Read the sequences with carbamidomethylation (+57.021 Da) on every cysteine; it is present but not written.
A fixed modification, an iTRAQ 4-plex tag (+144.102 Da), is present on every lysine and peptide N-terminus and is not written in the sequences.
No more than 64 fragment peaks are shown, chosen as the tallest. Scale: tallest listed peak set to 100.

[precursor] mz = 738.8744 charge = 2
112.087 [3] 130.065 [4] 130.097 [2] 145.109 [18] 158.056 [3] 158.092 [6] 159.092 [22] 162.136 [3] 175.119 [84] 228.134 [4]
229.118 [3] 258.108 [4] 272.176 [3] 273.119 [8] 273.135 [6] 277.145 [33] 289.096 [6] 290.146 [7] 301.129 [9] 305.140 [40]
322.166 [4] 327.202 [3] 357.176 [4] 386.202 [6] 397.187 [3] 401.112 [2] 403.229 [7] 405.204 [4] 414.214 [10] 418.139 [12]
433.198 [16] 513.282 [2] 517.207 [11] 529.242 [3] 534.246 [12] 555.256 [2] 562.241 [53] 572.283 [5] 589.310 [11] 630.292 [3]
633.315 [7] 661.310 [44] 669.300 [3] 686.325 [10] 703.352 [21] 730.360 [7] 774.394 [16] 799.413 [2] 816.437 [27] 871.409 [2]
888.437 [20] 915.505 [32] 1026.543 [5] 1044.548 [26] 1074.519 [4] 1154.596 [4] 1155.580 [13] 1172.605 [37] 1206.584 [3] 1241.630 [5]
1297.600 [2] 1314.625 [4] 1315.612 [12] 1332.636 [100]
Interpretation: CQEVINWLDR - near certain
Mods: only the fixed ones
Elemental formula: C61[13C]3H101N18[15N]O19S
Mass error: +2.0 ppm
Bonds covered: 9 of 9
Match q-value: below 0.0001
Residues the ladder does not order: none
Explained peaks: {"175.119": "y1", "290.146": "y2", "403.229": "y3", "589.310": "y4", "703.352": "y5", "816.437": "y6", "915.505": "y7", "1044.548": "y8", "1172.605": "y9", "305.140": "b1", "433.198": "b2", "562.241": "b3", "661.310": "b4", "774.394": "b5", "888.437": "b6", "1074.519": "b7", "158.092": "y1-17", "273.119": "y2-17", "386.202": "y3-17", "572.283": "y4-17", "686.325": "y5-17", "799.413": "y6-17", "1026.543": "y8-18", "1154.596": "y9-18", "1155.580": "y9-17", "871.409": "b6-17", "277.145": "a1", "405.204": "a2", "534.246": "a3", "633.315": "a4", "730.360": "parent-17^2", "228.134": "internal IN", "229.118": "internal EV", "258.108": "internal QE", "273.135": "internal NW-28", "301.129": "internal NW", "327.202": "internal VIN", "357.176": "internal QEV", "414.214": "internal INW", "513.282": "internal VINW", "529.242": "internal NWLD", "112.087": "immonium R-17", "159.092": "immonium W", "145.109": "intact tag"}

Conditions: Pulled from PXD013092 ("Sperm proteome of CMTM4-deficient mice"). Origin (species): Mus musculus. The sample: material: sperm; itraq mix: Cmtm4 knockout and wild type. Enzyme: trypsin. For these measurements the instrument was Q Exactive.